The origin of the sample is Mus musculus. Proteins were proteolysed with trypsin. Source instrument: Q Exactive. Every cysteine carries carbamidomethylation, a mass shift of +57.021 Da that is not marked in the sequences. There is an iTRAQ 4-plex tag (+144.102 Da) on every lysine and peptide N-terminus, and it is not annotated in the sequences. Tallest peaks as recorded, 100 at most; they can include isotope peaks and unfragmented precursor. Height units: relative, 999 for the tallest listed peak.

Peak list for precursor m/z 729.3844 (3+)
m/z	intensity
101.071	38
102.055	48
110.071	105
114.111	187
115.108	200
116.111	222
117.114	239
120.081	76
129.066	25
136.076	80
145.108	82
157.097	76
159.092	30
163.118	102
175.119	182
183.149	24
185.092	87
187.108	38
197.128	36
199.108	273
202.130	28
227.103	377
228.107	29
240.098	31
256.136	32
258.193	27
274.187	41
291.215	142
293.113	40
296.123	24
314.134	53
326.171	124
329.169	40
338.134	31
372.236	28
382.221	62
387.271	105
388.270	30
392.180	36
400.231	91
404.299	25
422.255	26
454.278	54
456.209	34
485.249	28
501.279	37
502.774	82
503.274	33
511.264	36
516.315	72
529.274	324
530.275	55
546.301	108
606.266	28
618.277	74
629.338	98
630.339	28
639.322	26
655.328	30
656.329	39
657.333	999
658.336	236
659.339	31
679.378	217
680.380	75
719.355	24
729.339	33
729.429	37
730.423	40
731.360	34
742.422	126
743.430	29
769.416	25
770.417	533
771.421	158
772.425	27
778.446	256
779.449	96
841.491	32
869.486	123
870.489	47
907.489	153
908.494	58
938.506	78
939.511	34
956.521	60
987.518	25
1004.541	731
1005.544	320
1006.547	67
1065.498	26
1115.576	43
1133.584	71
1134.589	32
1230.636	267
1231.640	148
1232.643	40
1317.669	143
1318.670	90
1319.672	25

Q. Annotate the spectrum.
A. [(175.12, "y1 +R"), (274.19, "y2 +V"), (387.27, "y3 +I"), (516.32, "y4 +E"), (679.38, "y5 +Y"), (778.45, "y6 +V"), (907.49, "y7 +E"), (1004.54, "y8 +P"), (502.77, "y8++"), (1133.58, "y9 +E"), (1230.64, "y10 +P"), (1317.67, "y11 +S"), (202.13, "b1 +G"), (400.23, "b3 +PT"), (529.27, "b4 +E"), (657.33, "b5 +Q"), (770.42, "b6 +L"), (869.49, "b7 +V"), (956.52, "b8 +S"), (987.52, "y8-NH3"), (1115.58, "y9-H2O"), (382.22, "b3-H2O"), (511.26, "b4-H2O"), (639.32, "b5-H2O"), (938.51, "b8-H2O"), (372.24, "a3"), (501.28, "a4"), (629.34, "a5"), (742.42, "a6"), (841.49, "a7"), (157.10, "int(SP-CO)"), (185.09, "int(SP)"), (187.11, "int(VS)"), (199.11, "int(PT)"), (227.10, "int(PE)"), (293.11, "int(YE)"), (296.12, "int(SPE-H2O)"), (314.13, "int(SPE)"), (326.17, "int(PEV)"), (392.18, "int(EVY)"), (456.21, "int(PTEQ)"), (618.28, "int(PEVYE)"), (731.36, "int(PEVYEI)"), (101.07, "immonium Q"), (102.06, "immonium E"), (136.08, "immonium Y"), (145.11, "intact tag"), (114.11, "tag reporter"), (115.11, "tag reporter"), (116.11, "tag reporter"), (117.11, "tag reporter"), (228.11, "int(PE) isotope"), (503.27, "y8++ isotope"), (530.28, "b4 isotope"), (630.34, "a5 isotope"), (658.34, "b5 isotope"), (659.34, "b5 2nd isotope"), (680.38, "y5 isotope"), (743.43, "a6 isotope"), (771.42, "b6 isotope"), (772.43, "b6 2nd isotope"), (779.45, "y6 isotope"), (870.49, "b7 isotope"), (908.49, "y7 isotope"), (939.51, "b8-H2O isotope"), (1005.54, "y8 isotope"), (1006.55, "y8 2nd isotope"), (1134.59, "y9 isotope"), (1231.64, "y10 isotope"), (1232.64, "y10 2nd isotope"), (1318.67, "y11 isotope"), (1319.67, "y11 2nd isotope")]

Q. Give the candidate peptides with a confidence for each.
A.
1) GPTEQLVSPEPEVYEIVR (99%)

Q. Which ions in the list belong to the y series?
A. y1, y2, y3, y4, y5, y6, y7, y8, y9, y10 and y11.